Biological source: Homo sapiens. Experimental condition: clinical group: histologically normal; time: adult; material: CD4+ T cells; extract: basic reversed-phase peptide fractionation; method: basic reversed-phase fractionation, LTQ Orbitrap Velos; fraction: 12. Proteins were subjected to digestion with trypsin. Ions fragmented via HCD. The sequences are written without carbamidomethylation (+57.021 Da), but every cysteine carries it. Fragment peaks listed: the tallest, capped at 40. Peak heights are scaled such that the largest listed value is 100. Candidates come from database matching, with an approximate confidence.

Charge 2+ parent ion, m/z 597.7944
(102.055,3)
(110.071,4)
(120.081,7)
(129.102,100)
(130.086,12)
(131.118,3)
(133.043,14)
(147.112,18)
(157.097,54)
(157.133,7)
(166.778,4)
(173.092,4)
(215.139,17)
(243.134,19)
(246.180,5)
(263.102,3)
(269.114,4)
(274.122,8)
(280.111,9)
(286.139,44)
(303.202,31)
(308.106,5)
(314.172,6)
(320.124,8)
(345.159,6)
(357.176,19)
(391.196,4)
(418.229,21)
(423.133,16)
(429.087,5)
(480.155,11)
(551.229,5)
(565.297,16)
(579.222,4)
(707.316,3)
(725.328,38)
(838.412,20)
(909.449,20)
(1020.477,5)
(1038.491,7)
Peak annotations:
147.112,y1
246.180,y2
303.202,y3
418.229,y4
565.297,y5
725.328,y6
838.412,y7
909.449,y8
1038.491,y9
157.097,b1
286.139,b2
357.176,b3
130.086,y1-17
707.316,y6-18
1020.477,y9-18
129.102,a1
263.102,int FD
274.122,int LC
280.111,int CF-28
308.106,int CF
314.172,int EAL
320.124,int FDG
345.159,int ALC
423.133,int CFD
480.155,int CFDG
102.055,immonium E
120.081,immonium F
133.043,immonium C(cam)
Putative peptide: (+43.01)-LEALCFDGVK, probability 99%
Theoretical neutral mass: 1193.5751 Da
Mass error: -0.7 ppm
Share of listed intensity explained: 87%
From protein: Eukaryotic translation initiation factor 1A, Y-chromosomal (EIF1AY, O14602)
Position in protein: 47-56
Organism: Homo sapiens